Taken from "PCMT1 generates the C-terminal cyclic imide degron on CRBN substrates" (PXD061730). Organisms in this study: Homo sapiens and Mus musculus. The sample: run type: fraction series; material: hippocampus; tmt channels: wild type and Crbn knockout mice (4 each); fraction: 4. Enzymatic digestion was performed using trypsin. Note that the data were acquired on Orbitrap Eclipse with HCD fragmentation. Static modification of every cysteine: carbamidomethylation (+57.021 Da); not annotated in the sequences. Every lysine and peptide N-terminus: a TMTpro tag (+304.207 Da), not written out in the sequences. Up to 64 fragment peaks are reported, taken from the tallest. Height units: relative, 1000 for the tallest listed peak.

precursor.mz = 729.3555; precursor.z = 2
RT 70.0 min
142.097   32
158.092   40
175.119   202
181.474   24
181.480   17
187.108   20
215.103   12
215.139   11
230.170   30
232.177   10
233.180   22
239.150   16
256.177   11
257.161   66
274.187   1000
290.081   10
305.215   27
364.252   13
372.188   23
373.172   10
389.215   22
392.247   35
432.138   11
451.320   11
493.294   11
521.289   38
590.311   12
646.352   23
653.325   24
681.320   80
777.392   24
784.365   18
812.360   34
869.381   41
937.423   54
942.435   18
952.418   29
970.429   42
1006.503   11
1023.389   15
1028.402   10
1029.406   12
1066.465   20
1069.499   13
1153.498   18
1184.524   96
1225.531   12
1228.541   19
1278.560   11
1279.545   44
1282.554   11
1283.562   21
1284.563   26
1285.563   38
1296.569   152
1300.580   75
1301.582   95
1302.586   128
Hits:
1. SECMGTVDVR, 0.99
Modifications: only the fixed ones
Elemental formula: C52[13C]7H101N15[15N]2O21S2
Calculated monoisotopic mass: 1456.6975 Da
Explained intensity: 70%
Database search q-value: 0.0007
Neutral mass: 1456.696 Da
Order not fixed by the main ion series: none
Peak identities:
142.097   32 <?>
158.092   40 <y1-NH3>
175.119   202 <y1>
181.474   24 <?>
181.480   17 <?>
187.108   20 <int(VD-CO)>
215.103   12 <int(VD)>
215.139   11 <?>
230.170   30 <?>
232.177   10 <?>
233.180   22 <?>
239.150   16 <?>
256.177   11 <y2-H2O>
257.161   66 <y2-NH3>
274.187   1000 <y2>
290.081   10 <int(EC)>
305.215   27 <whole tag>
364.252   13 <a1>
372.188   23 <y3-NH3>
373.172   10 <int(GTVD)>
389.215   22 <y3>
392.247   35 <b1>
432.138   11 <?>
451.320   11 <?>
493.294   11 <a2>
521.289   38 <b2>
590.311   12 <?>
646.352   23 <y6>
653.325   24 <a3>
681.320   80 <b3>
777.392   24 <y7>
784.365   18 <a4>
812.360   34 <b4>
869.381   41 <b5>
937.423   54 <y8>
942.435   18 <a6>
952.418   29 <b6-H2O>
970.429   42 <b6>
1006.503   11 <?>
1023.389   15 <?>
1028.402   10 <?>
1029.406   12 <?>
1066.465   20 <y9>
1069.499   13 <b7>
1153.498   18 <?>
1184.524   96 <b8>
1225.531   12 <?>
1228.541   19 <?>
1278.560   11 <?>
1279.545   44 <?>
1282.554   11 <?>
1283.562   21 <?>
1284.563   26 <?>
1285.563   38 <?>
1296.569   152 <?>
1300.580   75 <?>
1301.582   95 <?>
1302.586   128 <?>